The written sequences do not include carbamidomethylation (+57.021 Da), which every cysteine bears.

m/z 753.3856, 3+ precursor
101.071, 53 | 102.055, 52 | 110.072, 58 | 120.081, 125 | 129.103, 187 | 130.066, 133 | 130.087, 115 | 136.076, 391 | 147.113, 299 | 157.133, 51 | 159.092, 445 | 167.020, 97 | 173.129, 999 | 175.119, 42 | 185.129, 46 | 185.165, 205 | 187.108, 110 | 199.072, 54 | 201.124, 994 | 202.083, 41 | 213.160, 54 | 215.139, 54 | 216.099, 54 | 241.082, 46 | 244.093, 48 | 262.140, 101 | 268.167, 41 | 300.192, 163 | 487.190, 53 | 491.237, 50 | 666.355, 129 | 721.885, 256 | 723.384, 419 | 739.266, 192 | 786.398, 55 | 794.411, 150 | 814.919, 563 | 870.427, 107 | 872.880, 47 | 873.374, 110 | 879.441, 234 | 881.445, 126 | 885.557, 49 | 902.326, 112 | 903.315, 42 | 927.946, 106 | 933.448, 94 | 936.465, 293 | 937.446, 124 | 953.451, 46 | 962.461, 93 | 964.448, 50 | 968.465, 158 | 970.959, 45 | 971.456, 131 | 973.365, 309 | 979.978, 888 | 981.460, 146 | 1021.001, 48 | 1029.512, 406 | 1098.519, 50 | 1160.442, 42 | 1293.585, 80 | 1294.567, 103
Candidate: SLVSNEGEGEQNEIRILQDK
Probability: 0.99
Not ruled out: none found
Calculated mass: 2257.1186 Da; Matched intensity: 60%; Cleavages seen: 9 of 19; Species: Homo sapiens; Observed mass: 2257.135 Da; Residues the ladder does not order: S1-L2, G7-E8, G9-E13, I14-Q18
Assignments: 147.113 is y1, 262.140 is y2, 885.557 is y7, 721.885 is y12++, 814.919 is y14++, 879.441 is y15++, 936.465 is y16++, 979.978 is y17++, 1029.512 is y18++, 201.124 is b2, 300.192 is b3, 129.103 is y1-H2O, 130.087 is y1-NH3, 870.427 is y15-H2O++, 927.946 is y16-NH3++, 971.456 is y17-NH3++, 1021.001 is y18-NH3++, 173.129 is a2, 185.165 is int. LV-CO, 187.108 is int. VS, 202.083 is int. SN, 213.160 is int. LV, 216.099 is int. NE-CO, 244.093 is int. NE, 101.071 is imm(Q), 102.055 is imm(E)

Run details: In terms of species, the sample is from Homo sapiens. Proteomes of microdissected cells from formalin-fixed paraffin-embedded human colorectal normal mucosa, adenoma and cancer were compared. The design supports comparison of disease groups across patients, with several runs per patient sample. Sample conditions: material: colorectal tissue, microdissected cells (FFPE); clinical group: normal mucosa. The data were collected using HCD fragmentation.